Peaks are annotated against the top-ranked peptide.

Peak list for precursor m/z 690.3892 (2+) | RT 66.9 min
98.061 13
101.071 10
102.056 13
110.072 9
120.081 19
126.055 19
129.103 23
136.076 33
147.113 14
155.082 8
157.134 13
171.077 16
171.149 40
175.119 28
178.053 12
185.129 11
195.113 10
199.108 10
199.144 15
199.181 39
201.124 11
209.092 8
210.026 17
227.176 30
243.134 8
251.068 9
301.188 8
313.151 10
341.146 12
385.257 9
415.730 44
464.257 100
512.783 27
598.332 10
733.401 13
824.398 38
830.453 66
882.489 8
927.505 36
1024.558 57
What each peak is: 175.119 = y1; 385.257 = y3; 733.401 = y6; 830.453 = y7; 415.730 = y7²⁺; 927.505 = y8; 464.257 = y8²⁺; 1024.558 = y9; 512.783 = y9²⁺; 227.176 = b2; 199.181 = a2; 155.082 = internal PG; 195.113 = internal PP; 243.134 = internal LE; 101.071 = imm. Q; 102.056 = imm. E; 136.076 = imm. Y
Call: ILEPPPGYQPIR [very high, 99%]
Molecular formula: C65H102N16O17; Theoretical neutral mass: 1378.7609 Da; Mass error: +2.1 ppm; Share of listed intensity explained: 61%; Bond coverage: 7 of 11; Order taken from the database: G7-Q9, P10-I11

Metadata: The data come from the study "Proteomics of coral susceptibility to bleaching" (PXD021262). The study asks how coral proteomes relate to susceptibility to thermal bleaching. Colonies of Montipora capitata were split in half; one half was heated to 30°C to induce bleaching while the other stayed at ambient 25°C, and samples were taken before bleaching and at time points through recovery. Conditions of this sample: organism: Montipora capitata; material: coral tissue and skeletal matrix. Enzyme used for proteolysis: trypsin. The fragmentation method was HCD, and the measurements were made on Q Exactive.